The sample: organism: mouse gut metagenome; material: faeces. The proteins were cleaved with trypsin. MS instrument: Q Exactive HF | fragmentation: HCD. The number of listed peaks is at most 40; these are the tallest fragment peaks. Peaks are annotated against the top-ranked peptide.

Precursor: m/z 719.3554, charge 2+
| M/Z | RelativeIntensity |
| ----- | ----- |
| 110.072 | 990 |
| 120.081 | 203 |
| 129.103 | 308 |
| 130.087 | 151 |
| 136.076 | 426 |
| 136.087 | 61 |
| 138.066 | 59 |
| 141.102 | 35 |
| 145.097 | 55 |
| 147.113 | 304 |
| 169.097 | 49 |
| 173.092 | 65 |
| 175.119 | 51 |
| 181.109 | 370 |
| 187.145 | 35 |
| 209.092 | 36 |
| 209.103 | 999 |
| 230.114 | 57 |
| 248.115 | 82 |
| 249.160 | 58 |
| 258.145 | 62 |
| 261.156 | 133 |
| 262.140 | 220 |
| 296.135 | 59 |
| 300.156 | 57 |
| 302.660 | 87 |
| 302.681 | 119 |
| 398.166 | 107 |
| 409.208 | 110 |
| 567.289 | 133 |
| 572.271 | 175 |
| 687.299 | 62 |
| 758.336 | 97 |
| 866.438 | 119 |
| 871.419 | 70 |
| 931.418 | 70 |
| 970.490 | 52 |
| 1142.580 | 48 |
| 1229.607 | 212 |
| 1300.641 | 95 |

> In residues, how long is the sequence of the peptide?
Length: 13 residues.

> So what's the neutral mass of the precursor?
A neutral mass of 1436.696 Da follows from (m/z − 1.00728) × 2.

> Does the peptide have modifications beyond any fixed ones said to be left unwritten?
Negative.

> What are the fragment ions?
147.11 y1; 262.14 y2; 409.21 y3; 572.27 y4; 687.30 y5; 758.34 y6; 871.42 y7; 970.49 y8; 1142.58 y10; 1229.61 y11; 1300.64 y12; 209.10 b2; 296.14 b3; 567.29 b6; 866.44 b9; 129.10 y1-H2O; 130.09 y1-NH3; 181.11 a2; 145.10 int TA-CO; 173.09 int TA; 300.16 int IAD; 110.07 Imm-H; 120.08 Imm-F; 136.08 Imm-Y

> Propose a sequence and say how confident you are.
- HASTAVIADYFDK: 99%